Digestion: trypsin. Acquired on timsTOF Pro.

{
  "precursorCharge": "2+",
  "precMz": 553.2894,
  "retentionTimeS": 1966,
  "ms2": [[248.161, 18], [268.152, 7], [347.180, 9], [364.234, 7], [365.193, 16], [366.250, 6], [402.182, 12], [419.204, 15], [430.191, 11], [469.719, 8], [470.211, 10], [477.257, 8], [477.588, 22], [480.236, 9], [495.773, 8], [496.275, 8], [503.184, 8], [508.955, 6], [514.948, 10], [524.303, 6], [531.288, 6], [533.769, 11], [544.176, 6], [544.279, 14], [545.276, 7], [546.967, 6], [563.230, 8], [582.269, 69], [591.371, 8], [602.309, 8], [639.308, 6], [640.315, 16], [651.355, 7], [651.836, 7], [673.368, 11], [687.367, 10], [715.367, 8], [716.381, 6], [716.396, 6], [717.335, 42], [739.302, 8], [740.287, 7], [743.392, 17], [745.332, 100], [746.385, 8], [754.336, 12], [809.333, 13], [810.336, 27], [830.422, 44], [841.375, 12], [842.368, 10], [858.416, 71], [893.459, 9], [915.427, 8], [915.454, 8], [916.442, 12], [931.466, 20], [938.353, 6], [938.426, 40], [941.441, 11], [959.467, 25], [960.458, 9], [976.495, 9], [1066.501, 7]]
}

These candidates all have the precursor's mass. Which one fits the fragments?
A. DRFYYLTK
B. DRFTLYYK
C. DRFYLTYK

Best fit: A

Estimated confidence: 0.98
Ions assigned: 248.161 y(2), 402.182 b(3)-NH3, 419.204 b(3), 480.236 b(7) 2+, 495.773 y(7) 2+, 496.275 y(7) 2+ M+1, 524.303 y(4), 544.279 p-H2O 2+, 582.269 b(4), 687.367 y(5), 717.335 a(5), 745.332 b(5), 830.422 a(6), 858.416 b(6), 931.466 a(7), 959.467 b(7)
Likely interfering peptide: NLHIIKPSDSDYVR [z=3] - 365.193 b(3), 639.308 y(5), 754.336 y(6), 841.375 y(7), 938.426 y(8)